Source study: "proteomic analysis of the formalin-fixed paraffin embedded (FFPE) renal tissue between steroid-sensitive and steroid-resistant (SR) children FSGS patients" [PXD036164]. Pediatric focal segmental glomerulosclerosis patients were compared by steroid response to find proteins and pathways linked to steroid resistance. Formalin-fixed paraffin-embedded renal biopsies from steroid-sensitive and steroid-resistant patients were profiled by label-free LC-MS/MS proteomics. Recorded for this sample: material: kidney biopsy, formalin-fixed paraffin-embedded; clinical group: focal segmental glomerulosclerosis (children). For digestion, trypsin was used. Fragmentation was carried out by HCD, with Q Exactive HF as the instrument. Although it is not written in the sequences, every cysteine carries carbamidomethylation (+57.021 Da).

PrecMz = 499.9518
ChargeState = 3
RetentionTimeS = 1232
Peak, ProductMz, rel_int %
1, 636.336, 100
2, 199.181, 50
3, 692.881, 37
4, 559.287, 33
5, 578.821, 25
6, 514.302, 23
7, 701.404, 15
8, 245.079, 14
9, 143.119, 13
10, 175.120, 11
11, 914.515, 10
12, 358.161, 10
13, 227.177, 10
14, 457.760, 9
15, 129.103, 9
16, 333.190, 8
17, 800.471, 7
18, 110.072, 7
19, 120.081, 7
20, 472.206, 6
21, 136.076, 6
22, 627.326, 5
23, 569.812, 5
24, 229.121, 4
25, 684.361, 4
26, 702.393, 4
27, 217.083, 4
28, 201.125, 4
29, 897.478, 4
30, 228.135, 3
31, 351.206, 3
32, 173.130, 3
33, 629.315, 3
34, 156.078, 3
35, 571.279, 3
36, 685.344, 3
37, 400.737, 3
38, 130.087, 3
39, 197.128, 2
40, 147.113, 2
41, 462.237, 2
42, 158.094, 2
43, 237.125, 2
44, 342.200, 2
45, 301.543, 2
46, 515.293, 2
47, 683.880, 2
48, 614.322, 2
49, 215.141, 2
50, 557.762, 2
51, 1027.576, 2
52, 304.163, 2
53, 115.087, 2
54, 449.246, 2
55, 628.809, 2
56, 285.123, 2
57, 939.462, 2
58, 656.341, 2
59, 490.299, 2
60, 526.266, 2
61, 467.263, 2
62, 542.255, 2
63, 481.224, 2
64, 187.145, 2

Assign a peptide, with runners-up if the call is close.
1. IIDELNVK(me)PEGTR | 90%

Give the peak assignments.
ion	m/z
y1-NH3	158.094
y1	175.120
a2	199.181
int. ID-CO	201.125
int. DE-CO	217.083
b2	227.177
int. LN	228.135
int. ID	229.121
int. DE	245.079
y3	333.190
b3	342.200
y6++	351.206
int. IDE	358.161
y7++	400.737
y8-NH3++	449.246
y8++	457.760
y4	462.237
int. DELN	472.206
y9++	514.302
y5-NH3	542.255
y5	559.287
y10-H2O++	569.812
y10++	578.821
y11-H2O++	627.326
y11++	636.336
y12-H2O++	683.880
y6-NH3	684.361
y12++	692.881
y6	701.404
y7	800.471
y8-NH3	897.478
y8	914.515

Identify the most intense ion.
m/z 636.336 is due to y11++, that is, the last 11 residues (DELNVKPEGTR), charge 2+.